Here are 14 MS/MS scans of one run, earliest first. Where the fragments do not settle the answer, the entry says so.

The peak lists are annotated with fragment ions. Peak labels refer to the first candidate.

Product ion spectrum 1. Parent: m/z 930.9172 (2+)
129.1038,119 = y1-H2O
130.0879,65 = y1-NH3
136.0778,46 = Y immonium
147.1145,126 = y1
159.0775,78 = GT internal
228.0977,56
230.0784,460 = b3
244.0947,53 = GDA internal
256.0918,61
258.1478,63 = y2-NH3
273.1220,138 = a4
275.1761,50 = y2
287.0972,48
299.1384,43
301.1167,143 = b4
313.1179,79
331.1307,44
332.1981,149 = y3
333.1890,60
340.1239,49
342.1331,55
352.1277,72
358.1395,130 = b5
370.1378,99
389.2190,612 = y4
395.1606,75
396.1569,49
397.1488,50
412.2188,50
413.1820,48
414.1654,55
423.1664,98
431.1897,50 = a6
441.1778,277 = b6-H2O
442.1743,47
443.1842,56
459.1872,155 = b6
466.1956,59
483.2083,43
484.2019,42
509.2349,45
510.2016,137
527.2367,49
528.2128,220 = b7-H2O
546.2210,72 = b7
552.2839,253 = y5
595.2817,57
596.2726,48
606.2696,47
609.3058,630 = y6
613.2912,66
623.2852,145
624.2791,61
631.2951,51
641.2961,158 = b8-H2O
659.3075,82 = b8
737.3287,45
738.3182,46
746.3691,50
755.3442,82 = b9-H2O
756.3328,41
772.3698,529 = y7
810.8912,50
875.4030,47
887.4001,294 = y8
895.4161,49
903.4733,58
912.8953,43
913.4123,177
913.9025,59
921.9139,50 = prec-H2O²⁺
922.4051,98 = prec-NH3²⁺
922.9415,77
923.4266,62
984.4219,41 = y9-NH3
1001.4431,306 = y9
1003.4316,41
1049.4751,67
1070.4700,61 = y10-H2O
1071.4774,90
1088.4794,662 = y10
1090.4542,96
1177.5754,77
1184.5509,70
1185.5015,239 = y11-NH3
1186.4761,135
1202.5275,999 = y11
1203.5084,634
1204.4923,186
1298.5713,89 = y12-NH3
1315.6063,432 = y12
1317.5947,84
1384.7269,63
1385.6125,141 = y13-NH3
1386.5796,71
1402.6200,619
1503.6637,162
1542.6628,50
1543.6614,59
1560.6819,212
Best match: GGDAGTSLNSNDYGYGGQK
P(correct): 99%
Calculated monoisotopic mass: 1859.7922 Da | Error: +14.9 ppm | Bonds covered: 16 of 18 | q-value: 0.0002

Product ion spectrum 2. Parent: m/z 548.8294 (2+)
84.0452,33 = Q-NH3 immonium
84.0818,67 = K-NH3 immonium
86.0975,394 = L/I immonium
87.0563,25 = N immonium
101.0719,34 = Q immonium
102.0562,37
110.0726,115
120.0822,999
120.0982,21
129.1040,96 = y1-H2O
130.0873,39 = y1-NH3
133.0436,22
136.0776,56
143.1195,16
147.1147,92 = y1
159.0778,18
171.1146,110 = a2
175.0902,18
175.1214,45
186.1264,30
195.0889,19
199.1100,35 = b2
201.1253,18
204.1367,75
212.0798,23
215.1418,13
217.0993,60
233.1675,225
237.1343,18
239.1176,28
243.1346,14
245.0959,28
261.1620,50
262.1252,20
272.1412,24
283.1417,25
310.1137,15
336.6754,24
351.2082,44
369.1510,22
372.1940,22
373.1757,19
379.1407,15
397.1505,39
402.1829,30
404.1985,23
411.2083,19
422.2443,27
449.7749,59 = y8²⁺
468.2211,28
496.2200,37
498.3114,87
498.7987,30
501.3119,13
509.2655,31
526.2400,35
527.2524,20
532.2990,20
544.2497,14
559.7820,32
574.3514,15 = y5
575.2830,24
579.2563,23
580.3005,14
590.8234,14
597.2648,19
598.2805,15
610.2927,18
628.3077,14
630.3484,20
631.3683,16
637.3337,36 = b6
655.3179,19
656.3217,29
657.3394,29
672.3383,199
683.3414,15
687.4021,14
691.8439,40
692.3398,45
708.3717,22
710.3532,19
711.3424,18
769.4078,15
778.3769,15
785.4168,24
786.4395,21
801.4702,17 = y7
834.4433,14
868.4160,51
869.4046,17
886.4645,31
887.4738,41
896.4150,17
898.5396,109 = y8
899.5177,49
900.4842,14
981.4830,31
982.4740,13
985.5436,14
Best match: TPPQVNSILK
P(correct): 30%

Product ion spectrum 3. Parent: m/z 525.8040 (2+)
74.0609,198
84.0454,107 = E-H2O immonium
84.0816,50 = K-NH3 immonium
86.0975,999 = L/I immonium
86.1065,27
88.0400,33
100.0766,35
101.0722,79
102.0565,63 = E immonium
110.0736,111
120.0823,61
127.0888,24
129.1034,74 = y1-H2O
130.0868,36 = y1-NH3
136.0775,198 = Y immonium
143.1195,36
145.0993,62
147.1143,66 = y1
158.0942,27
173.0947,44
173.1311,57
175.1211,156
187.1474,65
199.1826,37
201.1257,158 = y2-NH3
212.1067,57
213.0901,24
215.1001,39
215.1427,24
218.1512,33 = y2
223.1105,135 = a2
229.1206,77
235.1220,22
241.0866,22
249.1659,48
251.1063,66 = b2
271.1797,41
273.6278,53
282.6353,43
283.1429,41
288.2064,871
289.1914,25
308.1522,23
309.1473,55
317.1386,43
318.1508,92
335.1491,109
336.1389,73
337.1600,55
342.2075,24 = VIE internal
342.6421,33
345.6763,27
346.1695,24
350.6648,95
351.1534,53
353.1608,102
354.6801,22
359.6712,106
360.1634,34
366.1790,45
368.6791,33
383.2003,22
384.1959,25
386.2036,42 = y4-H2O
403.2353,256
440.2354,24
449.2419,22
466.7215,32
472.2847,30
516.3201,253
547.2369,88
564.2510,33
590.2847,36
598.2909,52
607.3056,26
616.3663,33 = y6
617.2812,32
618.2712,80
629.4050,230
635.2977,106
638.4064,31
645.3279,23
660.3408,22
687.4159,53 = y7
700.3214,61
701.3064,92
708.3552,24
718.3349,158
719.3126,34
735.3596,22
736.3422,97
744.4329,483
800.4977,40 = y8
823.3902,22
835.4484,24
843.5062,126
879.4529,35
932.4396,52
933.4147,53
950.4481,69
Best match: SYLAVIEGAK
P(correct): 40%

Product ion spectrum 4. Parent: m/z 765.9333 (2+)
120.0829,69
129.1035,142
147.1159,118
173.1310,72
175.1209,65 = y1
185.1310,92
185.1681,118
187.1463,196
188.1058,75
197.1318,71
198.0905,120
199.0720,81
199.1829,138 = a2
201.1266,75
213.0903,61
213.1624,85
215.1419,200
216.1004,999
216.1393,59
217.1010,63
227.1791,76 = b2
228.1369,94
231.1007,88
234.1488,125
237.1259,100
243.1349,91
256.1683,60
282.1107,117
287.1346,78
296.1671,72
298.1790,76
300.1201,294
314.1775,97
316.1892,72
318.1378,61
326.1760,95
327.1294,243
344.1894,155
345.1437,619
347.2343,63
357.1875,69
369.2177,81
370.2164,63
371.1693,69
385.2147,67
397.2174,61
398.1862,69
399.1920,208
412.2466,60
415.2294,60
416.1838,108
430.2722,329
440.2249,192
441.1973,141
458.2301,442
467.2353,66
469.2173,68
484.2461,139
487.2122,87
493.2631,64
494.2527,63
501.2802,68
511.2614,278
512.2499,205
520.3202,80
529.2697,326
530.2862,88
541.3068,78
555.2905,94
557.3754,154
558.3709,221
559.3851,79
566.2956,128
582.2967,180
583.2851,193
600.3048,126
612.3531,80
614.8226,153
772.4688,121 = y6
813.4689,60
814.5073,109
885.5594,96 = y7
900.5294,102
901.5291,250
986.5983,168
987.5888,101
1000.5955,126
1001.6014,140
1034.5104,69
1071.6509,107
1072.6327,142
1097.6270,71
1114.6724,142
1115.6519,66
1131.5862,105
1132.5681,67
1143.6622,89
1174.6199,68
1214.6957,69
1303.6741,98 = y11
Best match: LLDMDGIIVEKQR selected as M+1
P(correct): 30%
Alternative assignments: DTTVQTLTLQPSVK (25%)

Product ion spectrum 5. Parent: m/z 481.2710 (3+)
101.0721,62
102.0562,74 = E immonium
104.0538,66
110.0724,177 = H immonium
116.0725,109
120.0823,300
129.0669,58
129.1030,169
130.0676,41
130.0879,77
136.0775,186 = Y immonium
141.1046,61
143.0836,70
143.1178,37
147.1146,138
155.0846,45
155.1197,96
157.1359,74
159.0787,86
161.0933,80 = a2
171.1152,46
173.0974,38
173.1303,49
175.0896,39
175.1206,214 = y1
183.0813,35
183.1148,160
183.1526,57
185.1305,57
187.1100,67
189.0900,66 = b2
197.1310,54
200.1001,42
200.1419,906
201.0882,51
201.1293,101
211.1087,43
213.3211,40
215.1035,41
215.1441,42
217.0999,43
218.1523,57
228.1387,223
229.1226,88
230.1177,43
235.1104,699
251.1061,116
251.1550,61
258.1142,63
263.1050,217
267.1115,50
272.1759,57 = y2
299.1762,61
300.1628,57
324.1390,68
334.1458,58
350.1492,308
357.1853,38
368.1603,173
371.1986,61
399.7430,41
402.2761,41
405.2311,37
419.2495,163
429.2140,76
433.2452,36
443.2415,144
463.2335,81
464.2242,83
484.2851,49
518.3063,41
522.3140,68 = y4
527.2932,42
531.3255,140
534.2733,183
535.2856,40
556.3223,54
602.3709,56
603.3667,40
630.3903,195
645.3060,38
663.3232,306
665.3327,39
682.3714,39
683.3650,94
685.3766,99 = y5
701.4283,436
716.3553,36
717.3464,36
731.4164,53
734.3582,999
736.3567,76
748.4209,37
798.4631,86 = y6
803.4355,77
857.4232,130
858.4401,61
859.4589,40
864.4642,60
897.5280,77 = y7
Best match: STGAEVVLYHLPR
P(correct): 65%

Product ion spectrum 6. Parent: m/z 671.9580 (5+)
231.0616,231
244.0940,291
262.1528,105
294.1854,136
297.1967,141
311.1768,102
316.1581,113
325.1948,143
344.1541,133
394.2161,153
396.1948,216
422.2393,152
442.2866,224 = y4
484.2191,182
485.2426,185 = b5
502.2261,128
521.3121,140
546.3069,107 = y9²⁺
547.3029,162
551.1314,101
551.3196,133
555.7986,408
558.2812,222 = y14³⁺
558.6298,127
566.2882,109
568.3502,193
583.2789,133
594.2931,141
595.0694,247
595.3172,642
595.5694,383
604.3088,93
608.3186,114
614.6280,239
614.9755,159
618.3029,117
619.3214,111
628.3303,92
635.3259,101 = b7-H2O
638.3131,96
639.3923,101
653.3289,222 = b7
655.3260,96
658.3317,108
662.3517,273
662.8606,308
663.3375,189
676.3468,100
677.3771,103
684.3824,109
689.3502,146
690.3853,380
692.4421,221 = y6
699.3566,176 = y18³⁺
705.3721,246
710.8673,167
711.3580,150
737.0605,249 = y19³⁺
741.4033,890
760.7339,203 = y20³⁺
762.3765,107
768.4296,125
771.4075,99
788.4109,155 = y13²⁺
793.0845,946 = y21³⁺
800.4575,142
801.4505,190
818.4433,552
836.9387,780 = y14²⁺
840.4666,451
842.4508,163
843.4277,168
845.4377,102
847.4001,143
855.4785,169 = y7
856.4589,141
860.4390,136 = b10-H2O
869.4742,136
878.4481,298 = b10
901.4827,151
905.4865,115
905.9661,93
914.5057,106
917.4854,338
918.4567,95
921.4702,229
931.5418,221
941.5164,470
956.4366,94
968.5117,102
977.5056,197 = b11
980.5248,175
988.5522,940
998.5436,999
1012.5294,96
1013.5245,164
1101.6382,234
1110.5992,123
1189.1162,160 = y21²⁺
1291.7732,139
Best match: ASTPQPAPAGVPALASQHPPEEEVHYHLPVAR selected as M+2
P(correct): 90%
Calculated monoisotopic mass: 3352.6953 Da | Bonds covered: 13 of 31 | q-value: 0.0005

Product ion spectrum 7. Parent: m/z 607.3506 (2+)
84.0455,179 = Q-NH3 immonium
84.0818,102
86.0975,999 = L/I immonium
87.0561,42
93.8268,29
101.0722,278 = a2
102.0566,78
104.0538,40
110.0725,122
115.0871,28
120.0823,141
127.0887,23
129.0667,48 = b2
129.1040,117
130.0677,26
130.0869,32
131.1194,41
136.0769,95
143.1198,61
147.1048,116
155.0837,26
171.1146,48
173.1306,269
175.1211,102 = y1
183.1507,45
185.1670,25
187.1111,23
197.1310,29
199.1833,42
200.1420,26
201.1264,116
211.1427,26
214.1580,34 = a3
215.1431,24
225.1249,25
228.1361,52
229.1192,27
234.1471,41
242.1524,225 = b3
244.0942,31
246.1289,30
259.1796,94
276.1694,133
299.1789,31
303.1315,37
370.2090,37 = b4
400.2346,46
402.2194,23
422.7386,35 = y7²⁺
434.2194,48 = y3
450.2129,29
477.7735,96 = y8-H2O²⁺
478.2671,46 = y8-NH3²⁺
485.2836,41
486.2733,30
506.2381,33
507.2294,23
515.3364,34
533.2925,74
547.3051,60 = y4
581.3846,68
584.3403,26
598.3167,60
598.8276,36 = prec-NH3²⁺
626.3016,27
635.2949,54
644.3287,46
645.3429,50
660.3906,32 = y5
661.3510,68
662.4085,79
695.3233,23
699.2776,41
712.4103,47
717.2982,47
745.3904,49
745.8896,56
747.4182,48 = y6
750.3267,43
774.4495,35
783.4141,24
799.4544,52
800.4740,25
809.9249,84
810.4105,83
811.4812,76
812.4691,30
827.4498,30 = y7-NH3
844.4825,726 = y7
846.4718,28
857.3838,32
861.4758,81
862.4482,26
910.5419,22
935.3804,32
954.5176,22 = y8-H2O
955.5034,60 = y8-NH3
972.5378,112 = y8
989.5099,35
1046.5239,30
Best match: AGIQPSLLC[Carbamidomethyl]VR
P(correct): 99%
Calculated monoisotopic mass: 1212.6649 Da | Error: +17.9 ppm | Bonds covered: 8 of 10 | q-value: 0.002

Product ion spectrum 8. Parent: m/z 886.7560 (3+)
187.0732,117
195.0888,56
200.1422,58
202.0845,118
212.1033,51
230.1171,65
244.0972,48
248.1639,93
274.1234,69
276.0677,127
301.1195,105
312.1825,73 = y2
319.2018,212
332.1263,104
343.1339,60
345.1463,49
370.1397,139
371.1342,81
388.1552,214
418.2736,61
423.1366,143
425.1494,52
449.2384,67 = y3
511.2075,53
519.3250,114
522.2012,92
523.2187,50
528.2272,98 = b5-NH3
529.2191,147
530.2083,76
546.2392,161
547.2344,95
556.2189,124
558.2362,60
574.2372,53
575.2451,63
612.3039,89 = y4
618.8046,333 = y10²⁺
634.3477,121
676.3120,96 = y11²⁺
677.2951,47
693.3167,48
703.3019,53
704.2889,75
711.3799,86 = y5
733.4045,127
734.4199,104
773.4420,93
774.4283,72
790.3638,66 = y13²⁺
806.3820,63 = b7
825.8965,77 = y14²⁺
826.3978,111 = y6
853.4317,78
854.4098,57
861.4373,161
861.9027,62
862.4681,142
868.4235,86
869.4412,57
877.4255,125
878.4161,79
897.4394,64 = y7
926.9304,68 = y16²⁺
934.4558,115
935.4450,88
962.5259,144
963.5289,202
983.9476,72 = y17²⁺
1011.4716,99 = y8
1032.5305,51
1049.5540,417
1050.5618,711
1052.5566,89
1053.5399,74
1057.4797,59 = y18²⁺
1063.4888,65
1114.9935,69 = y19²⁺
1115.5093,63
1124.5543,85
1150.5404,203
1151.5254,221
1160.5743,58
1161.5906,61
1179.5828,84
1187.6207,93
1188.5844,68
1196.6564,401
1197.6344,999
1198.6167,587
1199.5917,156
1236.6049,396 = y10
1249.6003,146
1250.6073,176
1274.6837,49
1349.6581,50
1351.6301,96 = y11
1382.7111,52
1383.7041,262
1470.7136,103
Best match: LSTQDFNMAADIDPQNADVYHHR
P(correct): 90%
Calculated monoisotopic mass: 2657.1929 Da | Error: +20.0 ppm | Bonds covered: 15 of 22 | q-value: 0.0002

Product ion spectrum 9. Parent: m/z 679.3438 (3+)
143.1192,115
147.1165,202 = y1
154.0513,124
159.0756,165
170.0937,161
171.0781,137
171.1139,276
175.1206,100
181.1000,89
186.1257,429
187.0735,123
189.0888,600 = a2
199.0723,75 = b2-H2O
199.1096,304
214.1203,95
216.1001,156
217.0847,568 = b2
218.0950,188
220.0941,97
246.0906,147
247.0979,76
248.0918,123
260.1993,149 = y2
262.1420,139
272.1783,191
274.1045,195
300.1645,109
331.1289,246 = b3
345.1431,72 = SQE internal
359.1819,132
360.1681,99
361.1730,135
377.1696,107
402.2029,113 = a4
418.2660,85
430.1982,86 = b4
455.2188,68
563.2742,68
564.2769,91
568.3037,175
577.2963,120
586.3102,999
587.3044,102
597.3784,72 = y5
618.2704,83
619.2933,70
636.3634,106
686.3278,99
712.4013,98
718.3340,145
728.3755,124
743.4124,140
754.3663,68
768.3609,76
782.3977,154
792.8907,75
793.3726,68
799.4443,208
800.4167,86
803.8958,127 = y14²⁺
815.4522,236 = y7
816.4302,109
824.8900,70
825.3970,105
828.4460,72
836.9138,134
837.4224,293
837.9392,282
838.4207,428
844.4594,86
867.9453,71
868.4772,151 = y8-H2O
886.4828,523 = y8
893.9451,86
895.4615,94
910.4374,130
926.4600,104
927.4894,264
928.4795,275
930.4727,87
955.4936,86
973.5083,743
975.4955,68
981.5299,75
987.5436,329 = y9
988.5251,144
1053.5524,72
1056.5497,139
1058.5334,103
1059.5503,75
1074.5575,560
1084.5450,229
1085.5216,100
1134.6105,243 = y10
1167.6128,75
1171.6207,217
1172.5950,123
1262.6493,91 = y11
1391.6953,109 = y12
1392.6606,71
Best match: SENVSQEQFTASMSHLLK
P(correct): 90%
Calculated monoisotopic mass: 2034.9681 Da | Error: +20.4 ppm | Bonds covered: 12 of 17 | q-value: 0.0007

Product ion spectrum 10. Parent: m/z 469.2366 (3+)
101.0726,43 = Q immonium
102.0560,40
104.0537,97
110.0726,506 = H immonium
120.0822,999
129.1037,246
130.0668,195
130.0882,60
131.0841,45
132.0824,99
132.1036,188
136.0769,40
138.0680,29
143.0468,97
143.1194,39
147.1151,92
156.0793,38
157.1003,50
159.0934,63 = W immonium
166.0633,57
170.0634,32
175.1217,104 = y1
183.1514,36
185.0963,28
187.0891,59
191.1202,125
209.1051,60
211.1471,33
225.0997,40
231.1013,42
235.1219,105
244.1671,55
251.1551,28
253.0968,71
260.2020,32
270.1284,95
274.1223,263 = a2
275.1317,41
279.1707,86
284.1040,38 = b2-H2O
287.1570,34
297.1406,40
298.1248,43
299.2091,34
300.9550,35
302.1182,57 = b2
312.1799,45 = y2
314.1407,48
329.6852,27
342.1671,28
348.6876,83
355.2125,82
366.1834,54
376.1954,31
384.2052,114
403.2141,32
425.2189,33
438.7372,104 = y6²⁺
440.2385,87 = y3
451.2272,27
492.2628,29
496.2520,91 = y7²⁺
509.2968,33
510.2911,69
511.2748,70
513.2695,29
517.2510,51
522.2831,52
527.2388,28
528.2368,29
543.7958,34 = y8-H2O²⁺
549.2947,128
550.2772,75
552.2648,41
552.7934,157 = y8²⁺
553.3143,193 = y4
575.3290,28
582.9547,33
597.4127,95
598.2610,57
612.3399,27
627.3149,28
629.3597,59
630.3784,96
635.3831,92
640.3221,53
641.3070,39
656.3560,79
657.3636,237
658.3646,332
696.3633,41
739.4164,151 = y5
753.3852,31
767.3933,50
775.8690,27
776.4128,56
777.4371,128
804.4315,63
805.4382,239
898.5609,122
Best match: DWLDHWLQHR
P(correct): 90%
Calculated monoisotopic mass: 1404.6687 Da | Error: +13.7 ppm | Bonds covered: 8 of 9 | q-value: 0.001

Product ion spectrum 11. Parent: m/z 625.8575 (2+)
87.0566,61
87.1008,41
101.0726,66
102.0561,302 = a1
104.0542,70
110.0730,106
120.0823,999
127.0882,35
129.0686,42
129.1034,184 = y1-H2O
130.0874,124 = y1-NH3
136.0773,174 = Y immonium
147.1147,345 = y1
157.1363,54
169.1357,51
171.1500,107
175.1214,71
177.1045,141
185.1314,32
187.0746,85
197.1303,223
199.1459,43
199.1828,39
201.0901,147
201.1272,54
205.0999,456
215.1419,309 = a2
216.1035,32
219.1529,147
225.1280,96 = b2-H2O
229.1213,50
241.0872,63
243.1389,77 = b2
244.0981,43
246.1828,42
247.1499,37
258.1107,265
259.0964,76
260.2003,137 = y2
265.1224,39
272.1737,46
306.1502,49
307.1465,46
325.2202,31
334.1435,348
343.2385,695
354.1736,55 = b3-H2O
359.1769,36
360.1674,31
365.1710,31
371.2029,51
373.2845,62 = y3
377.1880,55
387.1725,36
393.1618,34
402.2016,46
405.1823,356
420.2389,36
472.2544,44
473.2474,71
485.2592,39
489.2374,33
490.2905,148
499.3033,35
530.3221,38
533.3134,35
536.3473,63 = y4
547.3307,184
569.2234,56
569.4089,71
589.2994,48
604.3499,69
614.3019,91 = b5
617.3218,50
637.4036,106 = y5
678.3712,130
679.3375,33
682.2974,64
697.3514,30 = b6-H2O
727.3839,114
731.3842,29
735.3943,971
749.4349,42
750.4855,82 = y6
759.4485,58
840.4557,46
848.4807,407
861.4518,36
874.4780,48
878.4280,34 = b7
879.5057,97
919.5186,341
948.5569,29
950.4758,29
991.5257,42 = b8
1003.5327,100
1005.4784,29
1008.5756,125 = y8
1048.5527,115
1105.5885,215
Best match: EIEELTYIIK
P(correct): 98%
Calculated monoisotopic mass: 1249.6806 Da | Error: +15.9 ppm | Bonds covered: 7 of 9 | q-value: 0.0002

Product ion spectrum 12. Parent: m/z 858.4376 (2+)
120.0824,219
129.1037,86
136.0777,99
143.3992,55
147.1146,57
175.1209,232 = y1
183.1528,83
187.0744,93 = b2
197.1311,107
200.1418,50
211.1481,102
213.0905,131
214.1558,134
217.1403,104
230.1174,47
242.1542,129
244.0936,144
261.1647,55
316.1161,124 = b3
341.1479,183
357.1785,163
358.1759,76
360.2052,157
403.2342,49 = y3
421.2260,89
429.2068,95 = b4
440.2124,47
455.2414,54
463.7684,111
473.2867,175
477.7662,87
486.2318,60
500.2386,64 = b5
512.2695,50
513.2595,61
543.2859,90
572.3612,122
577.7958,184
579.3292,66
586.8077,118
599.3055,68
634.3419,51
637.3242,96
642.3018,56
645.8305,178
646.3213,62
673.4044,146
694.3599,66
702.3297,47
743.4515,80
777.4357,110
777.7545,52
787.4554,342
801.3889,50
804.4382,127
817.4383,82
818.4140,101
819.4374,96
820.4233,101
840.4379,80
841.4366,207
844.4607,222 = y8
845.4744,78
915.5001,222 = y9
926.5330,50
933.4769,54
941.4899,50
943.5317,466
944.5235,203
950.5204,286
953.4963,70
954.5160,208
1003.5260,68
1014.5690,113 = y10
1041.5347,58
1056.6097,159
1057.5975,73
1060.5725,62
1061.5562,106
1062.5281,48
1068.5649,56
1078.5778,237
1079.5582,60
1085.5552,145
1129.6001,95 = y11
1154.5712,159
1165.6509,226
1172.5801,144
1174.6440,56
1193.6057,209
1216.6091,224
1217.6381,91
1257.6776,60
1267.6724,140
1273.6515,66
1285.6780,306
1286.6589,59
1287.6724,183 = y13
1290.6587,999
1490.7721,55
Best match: ADELASDVAGAEALLDR
P(correct): 90%
Calculated monoisotopic mass: 1714.8374 Da | Error: +13.6 ppm | Bonds covered: 10 of 16 | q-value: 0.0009

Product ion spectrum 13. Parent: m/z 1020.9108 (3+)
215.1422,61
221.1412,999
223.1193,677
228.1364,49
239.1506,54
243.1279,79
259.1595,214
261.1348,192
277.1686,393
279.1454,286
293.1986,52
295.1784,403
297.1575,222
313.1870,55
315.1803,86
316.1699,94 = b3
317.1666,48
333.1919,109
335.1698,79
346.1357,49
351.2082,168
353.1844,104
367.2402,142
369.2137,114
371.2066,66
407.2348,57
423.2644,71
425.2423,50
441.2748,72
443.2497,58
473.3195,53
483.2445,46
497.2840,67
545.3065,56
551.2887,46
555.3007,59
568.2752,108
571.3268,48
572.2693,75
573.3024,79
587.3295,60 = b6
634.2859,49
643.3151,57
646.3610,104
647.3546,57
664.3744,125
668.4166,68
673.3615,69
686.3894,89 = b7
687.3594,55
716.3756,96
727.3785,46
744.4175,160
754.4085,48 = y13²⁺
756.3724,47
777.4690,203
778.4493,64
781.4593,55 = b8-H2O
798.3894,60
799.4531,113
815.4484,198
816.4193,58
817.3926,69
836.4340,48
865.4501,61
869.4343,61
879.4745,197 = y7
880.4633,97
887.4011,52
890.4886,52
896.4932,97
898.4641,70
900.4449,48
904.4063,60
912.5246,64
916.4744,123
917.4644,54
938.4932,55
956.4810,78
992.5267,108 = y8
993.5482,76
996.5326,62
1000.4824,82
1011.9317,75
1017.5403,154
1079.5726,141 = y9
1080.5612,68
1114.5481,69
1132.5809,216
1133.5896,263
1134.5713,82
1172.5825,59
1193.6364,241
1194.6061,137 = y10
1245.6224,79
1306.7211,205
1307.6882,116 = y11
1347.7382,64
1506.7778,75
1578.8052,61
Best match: LAMLTGVLLANGTLNASILN[Deamidated]SLYNENLVK
P(correct): 35%
Alternative assignments: LAMLTGVLLAN[Deamidated]GTLNASILNSLYNENLVK (20%)

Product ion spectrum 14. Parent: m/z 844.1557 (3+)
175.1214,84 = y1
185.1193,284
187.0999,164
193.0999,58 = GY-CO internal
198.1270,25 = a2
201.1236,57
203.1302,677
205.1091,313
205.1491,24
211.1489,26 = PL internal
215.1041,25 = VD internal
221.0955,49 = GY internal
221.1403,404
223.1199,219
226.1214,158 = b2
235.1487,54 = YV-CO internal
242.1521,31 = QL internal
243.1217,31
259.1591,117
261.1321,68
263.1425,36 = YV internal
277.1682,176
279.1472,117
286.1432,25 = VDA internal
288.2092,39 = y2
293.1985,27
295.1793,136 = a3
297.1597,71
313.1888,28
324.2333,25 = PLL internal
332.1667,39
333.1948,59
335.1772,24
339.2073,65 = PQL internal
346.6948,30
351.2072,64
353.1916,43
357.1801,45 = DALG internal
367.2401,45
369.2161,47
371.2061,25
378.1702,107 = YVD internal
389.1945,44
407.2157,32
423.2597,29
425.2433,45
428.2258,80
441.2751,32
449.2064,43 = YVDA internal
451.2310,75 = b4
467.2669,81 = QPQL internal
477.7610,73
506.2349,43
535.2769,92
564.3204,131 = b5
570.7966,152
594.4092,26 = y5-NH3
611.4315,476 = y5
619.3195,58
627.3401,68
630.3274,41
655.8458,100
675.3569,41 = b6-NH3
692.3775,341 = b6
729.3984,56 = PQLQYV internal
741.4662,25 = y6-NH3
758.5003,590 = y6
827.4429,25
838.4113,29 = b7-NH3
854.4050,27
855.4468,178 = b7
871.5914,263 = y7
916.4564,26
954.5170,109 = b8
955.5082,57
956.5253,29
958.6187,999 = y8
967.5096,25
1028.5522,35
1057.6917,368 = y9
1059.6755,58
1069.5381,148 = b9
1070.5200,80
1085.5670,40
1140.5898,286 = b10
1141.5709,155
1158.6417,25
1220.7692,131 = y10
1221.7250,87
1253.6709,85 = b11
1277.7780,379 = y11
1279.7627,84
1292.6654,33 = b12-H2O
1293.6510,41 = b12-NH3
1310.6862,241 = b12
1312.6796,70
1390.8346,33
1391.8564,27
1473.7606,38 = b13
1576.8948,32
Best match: PQPQLQYVDALGYVSLFPLLLR
P(correct): 99%
Calculated monoisotopic mass: 2529.3995 Da | Error: +18.1 ppm | Bonds covered: 17 of 21 | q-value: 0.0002

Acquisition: Sample organism: Homo sapiens. The digesting enzyme was trypsin. The mass spectrometer used was Q Exactive, with HCD as the fragmentation method.